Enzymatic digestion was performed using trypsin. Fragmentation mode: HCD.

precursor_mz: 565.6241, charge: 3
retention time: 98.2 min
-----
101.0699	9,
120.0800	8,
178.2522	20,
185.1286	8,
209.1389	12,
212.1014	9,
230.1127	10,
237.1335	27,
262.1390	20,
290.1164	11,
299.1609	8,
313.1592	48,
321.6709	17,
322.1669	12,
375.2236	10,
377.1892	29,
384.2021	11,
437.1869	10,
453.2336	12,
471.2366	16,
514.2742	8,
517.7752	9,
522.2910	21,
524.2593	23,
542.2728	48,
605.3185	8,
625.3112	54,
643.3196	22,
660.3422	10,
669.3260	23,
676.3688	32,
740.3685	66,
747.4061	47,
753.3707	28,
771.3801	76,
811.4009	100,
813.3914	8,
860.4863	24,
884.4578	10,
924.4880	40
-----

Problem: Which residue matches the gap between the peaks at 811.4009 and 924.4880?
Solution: That is a gap of 113.0871, so it matches leucine or isoleucine (L/I) (residue mass 113.0841).

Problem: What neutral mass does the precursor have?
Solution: Result 1693.850 Da; calc: (m/z − 1.00728) × 3.

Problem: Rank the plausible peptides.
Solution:
1) HVFSATQLAAM[Oxidation]FIDK	99%

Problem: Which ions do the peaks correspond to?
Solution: 811.4009 is y7, 771.3801 is b7, 740.3685 is y6, 625.3112 is b6-H2O, 313.1592 is b6-H2O^2, 542.2728 is b5, 747.4061 is y7-CH4SO, 924.4880 is y8, 676.3688 is y6-CH4SO, 377.1892 is b7-H2O^2, 753.3707 is b7-H2O, 237.1335 is b2, 860.4863 is y8-CH4SO, 524.2593 is b5-H2O, 669.3260 is y5, 643.3196 is b6, 522.2910 is y4, 262.1390 is y2, 471.2366 is b4, 322.1669 is b6^2, 209.1389 is a2, 384.2021 is b3, 290.1164 is int(AAM[Oxidation]), 375.2236 is y3, 884.4578 is b8, 230.1127 is int(TQ), 437.1869 is int(AAM[Oxidation]F), 212.1014 is int(TQ-H2O), 517.7752 is y9-H2O^2, 101.0699 is Q immonium, 120.0800 is F immonium, 185.1286 is int(LA), 514.2742 is a5

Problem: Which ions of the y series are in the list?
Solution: y2, y3, y4, y5, y6, y7 and y8.